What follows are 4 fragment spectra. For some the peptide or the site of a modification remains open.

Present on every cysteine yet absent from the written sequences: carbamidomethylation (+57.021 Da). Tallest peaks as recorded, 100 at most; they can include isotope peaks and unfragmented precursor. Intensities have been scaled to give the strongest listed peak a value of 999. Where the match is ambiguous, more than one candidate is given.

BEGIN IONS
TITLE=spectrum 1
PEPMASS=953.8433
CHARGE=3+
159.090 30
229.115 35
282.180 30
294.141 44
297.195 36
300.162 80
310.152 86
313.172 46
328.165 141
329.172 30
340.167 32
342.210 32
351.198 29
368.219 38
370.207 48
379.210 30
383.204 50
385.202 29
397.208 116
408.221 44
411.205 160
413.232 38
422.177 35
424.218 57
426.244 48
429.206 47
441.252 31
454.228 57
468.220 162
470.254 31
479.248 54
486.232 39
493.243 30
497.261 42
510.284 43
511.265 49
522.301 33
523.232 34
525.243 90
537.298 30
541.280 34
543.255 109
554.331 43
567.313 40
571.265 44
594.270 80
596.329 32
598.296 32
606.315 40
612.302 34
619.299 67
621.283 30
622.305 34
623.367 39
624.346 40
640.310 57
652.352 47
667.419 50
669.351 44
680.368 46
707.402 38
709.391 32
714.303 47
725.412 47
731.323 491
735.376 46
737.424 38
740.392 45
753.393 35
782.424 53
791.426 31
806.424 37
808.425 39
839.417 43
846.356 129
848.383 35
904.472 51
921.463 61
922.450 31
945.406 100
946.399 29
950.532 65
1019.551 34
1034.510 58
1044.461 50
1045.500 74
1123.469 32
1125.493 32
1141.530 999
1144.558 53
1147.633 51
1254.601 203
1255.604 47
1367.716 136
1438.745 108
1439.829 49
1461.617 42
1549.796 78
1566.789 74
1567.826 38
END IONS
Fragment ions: 159.090: imm(W), 229.115: internal DI, 282.180: internal PLA, 310.152: internal HAT, 328.165: internal QQA, 329.172: internal QQA M+1, 370.207: internal LQQ, 397.208: internal PLAD, 413.232: internal LADI, 422.177: y_3, 470.254: internal DILQ, 510.284: internal PLADI, 523.232: y_4, 571.265: y_10++, 594.270: y_5, 619.299: y_11-NH3++, 623.367: internal PLADIL, 714.303: y_6-NH3, 731.323: y_6, 753.393: b_7, 806.424: b_8-H2O, 839.417: y_15-NH3++, 846.356: y_7, 904.472: y_16++, 921.463: b_9-H2O, 945.406: y_8, 946.399: y_8 M+1, 1044.461: y_9, 1045.500: y_19-NH3++, 1141.530: y_10, 1147.633: b_11-H2O, 1254.601: y_11, 1255.604: y_11 M+1, 1367.716: y_12, 1438.745: y_13, 1549.796: y_14-NH3, 1566.789: y_14
ID: (me2)-LWTGGPLADILQQALLPVVDHATCSR [0.90]
Modifications: dimethylation on the N-terminus | Molecular formula: C128H207N35O37S | Precursor error: -1.1 ppm | Cleavages seen: 14 of 25 | Measured neutral mass: 2858.508 Da

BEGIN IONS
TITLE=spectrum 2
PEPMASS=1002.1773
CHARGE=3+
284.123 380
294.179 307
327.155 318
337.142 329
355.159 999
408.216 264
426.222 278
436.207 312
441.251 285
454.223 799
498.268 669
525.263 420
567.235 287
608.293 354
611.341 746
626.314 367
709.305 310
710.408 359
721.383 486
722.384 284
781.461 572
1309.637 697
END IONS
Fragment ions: 284.123: b_3, 294.179: y_2, 337.142: b_4-H2O, 355.159: b_4, 436.207: b_5-H2O, 441.251: y_3, 454.223: b_5, 498.268: y_4, 525.263: b_6, 608.293: b_7-H2O, 611.341: y_5, 626.314: b_7, 710.408: y_6, 721.383: b_8-H2O, 722.384: b_8-H2O M+1, 781.461: y_7, 1309.637: y_12
ID: (fo)-TGPAVATLAGVSEAESLIADNEVAVIGFFK [0.40]
Measured neutral mass: 3003.510 Da

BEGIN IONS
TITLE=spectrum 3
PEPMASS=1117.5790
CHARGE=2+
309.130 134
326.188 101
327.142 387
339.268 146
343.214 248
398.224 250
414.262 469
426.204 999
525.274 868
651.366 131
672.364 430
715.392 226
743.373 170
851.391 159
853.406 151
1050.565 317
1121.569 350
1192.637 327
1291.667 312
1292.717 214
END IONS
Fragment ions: 309.130: b_3-H2O, 326.188: y_3-NH3, 327.142: b_3, 343.214: y_3, 414.262: y_4, 426.204: b_4, 525.274: b_5, 672.364: b_6, 715.392: y_7, 743.373: b_7, 1050.565: y_10, 1121.569: y_11, 1192.637: y_12, 1291.667: y_13
ID: (fo)-SPNVVFASIVAAFSTATEAPAR [0.40]
Measured neutral mass: 2233.143 Da

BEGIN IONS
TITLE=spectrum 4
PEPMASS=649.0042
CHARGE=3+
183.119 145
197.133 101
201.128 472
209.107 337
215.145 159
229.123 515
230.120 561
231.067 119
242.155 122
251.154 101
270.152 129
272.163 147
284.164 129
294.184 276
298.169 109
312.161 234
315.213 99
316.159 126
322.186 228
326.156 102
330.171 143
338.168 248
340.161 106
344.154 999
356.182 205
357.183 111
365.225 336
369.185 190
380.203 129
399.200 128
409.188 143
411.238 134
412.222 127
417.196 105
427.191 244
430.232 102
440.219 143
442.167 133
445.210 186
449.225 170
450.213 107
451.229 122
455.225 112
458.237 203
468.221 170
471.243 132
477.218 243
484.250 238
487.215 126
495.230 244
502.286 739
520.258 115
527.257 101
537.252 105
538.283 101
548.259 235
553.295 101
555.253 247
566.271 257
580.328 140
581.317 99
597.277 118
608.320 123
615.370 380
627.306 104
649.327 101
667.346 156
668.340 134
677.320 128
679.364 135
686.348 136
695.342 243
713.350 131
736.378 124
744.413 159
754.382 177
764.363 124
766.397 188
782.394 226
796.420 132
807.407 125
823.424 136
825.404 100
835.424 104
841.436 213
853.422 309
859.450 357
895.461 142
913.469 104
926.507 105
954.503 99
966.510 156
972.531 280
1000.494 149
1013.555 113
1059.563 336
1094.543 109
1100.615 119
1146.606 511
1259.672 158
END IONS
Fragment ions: 183.119: y_3++, 201.128: a_2, 229.123: b_2, 230.120: internal TGA, 242.155: internal GAL, 272.163: internal LTG, 294.184: y_2, 312.161: internal DLT-H2O, 316.159: a_3, 330.171: internal DLT, 344.154: b_3, 356.182: internal HAF, 357.183: internal HAF M+1, 365.225: y_3, 380.203: internal ELH, 430.232: y_7++, 495.230: internal S(fo)ELH, 502.286: y_4, 615.370: y_5, 668.340: b_7-H2O, 686.348: b_7, 736.378: y_14-NH3++, 744.413: y_6, 841.436: y_7-H2O, 859.450: y_7, 954.503: y_8-H2O, 972.531: y_8, 1059.563: y_9, 1146.606: y_10, 1259.672: y_11
ID: IDDLTGALSSLS(fo)ELHAFK [0.90]
Modifications: formylation on S12 | Molecular formula: C86H137N21O30 | Precursor error: +3.5 ppm | Cleavages seen: 12 of 17 | Protein's organism: Sparus aurata | Measured neutral mass: 1943.991 Da

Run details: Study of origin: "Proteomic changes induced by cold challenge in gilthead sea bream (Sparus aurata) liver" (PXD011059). The specimen is from Sparus aurata. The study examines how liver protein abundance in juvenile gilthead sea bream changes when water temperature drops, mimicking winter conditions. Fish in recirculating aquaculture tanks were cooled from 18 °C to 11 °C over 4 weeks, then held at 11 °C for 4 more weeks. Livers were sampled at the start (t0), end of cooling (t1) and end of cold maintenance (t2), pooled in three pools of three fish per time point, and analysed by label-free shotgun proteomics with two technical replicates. Proteolysis: trypsin. The mass spectrometer was Q-Tof Ultima.